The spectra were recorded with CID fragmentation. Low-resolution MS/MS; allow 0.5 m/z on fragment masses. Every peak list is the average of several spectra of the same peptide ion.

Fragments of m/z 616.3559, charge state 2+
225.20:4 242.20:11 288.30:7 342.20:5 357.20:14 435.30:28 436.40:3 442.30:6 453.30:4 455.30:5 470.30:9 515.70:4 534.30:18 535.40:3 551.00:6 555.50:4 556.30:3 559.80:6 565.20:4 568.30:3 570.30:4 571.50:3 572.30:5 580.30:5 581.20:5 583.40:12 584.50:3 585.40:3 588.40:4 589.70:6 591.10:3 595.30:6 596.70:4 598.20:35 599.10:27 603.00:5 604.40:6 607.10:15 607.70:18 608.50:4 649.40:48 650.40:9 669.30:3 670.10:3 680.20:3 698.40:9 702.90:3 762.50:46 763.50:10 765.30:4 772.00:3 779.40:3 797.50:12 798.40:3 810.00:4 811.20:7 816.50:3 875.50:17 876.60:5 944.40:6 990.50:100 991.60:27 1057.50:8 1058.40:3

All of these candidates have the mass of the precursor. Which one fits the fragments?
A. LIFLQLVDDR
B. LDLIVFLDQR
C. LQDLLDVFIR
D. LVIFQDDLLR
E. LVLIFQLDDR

Choice C (LQDLLDVFIR).

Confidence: 0.99
Peaks accounted for: 225.20 b2-NH3, 242.20 b2, 288.30 y2, 357.20 b3, 435.30 y3, 436.40 y3 13C, 442.30 a4, 453.30 b4-NH3, 470.30 b4, 534.30 y4, 535.40 y4 13C, 559.80 y9++, 583.40 b5, 584.50 b5 13C, 607.70 precursor-H2O++, 649.40 y5, 650.40 y5 13C, 698.40 b6, 762.50 y6, 763.50 y6 13C, 779.40 b7-H2O, 797.50 b7, 798.40 b7 13C, 875.50 y7, 876.60 y7 13C, 990.50 y8, 991.60 y8 13C